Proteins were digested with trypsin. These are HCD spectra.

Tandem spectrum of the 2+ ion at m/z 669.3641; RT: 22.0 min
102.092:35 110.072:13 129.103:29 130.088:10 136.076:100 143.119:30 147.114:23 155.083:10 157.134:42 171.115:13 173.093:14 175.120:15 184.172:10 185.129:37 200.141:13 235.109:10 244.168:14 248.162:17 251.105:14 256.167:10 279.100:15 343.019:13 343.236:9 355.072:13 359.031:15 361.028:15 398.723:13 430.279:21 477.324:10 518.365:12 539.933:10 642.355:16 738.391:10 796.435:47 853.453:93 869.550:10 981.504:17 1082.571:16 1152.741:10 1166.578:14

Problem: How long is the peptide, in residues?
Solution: A total of 14 residues.

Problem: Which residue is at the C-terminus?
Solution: R (arginine).

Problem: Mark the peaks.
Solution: 175.12 is y1, 430.28 is y4, 642.36 is y6, 796.44 is y8, 398.72 is y8++, 853.45 is y9, 981.50 is y10, 1082.57 is y11, 185.13 is b2, 256.17 is b3, 157.13 is a2

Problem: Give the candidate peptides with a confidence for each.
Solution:
#1 AIATQGPGPDGVVR 99%

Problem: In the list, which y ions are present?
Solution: y1, y4, y6, y8, y9, y10 and y11.

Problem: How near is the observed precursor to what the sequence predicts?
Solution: The expected m/z is 669.3622, making the error +2.8 ppm.

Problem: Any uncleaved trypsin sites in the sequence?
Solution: None were missed.

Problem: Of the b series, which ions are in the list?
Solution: b2 and b3.